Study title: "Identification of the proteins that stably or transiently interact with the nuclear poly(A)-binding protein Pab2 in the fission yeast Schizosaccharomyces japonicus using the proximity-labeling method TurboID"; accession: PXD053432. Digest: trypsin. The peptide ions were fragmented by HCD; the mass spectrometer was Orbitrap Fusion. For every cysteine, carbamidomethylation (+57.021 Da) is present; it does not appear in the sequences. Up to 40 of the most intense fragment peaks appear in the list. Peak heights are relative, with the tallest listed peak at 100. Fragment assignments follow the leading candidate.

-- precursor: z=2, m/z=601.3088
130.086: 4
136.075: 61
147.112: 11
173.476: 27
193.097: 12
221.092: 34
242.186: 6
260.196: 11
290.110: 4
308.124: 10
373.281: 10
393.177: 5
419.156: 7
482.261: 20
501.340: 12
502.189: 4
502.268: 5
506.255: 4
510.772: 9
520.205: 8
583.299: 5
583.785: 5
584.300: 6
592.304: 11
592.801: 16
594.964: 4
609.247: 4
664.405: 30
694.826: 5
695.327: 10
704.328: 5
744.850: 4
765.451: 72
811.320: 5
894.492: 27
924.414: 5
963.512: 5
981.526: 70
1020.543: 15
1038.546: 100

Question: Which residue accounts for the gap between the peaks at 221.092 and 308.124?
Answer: Spacing 87.032 -> serine (S), residue mass 87.032.

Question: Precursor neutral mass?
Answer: (m/z − 1.00728) × 2 = 1200.603 Da.

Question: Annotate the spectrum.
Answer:
  130.086 y1-NH3
  136.075 imm Y
  147.112 y1
  193.097 a2
  221.092 b2
  242.186 y2-H2O
  260.196 y2
  290.110 b3-H2O
  308.124 b3
  373.281 y3
  393.177 int. TYQ
  419.156 b4-H2O
  482.261 y8-H2O++
  501.340 y4
  510.772 y9-H2O++
  520.205 b5-H2O
  592.304 precursor-H2O++
  592.801 precursor-NH3++
  664.405 y5
  765.451 y6
  811.320 b7-H2O
  894.492 y7
  924.414 b8-H2O
  963.512 y8-H2O
  981.526 y8
  1020.543 y9-H2O
  1038.546 y9

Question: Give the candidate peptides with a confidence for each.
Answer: YGSETYQILK
Est. probability: 0.99
Also possible: n/a

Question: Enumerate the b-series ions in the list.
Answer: b2 and b3.

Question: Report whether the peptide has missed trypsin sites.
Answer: None.

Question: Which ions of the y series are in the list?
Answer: y1, y2, y3, y4, y5, y6, y7, y8 and y9.

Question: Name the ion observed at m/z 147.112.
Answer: m/z 147.112 is y1: the last residue (K), charge 1+.